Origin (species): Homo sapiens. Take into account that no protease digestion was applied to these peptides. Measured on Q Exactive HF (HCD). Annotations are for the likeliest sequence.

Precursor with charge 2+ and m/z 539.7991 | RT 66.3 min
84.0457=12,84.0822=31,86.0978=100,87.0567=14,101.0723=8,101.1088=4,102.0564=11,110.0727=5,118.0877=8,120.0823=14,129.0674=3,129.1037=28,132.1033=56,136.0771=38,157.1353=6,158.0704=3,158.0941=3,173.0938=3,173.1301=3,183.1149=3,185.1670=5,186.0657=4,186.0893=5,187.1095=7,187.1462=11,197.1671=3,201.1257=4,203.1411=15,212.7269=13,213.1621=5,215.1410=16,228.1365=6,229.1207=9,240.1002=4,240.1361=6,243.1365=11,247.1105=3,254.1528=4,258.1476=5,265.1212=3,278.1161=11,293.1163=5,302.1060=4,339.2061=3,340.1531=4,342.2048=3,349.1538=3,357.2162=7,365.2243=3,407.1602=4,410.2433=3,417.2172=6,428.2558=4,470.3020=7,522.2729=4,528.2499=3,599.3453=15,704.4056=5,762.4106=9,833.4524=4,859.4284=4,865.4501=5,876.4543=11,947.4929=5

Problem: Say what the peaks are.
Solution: 132.1033 is y1+, 203.1411 is y2+, 258.1476 is b2+, 357.2162 is b3+, 470.3020 is b4+, 599.3453 is b5+, 762.4106 is b6+, 876.4543 is b7+, 947.4929 is b8+, 240.1361 is b2-H2O+, 339.2061 is b3-H2O+, 859.4284 is b7-NH3+, 101.1088 is a1+, 158.0941 is NA-CO internal, 185.1670 is VL-CO internal, 186.0893 is NA internal, 201.1257 is EV-CO internal, 213.1621 is VL internal, 215.1410 is LE-CO internal, 229.1207 is EV internal, 243.1365 is LE internal, 265.1212 is EY-CO internal, 278.1161 is YN internal, 293.1163 is EY internal, 342.2048 is EVL internal, 349.1538 is YNA internal, 407.1602 is EYN internal, 84.0457 is immonium E-H2O, 84.0822 is immonium K-NH3, 86.0978 is immonium L/I, 87.0567 is immonium N, 102.0564 is immonium E, 136.0771 is immonium Y

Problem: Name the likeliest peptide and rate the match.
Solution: KEVLEYNAI 99%

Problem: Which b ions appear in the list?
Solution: b2, b3, b4, b5, b6, b7 and b8.

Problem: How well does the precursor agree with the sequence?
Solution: Theory gives m/z 539.7926; the error is then +12.1 ppm.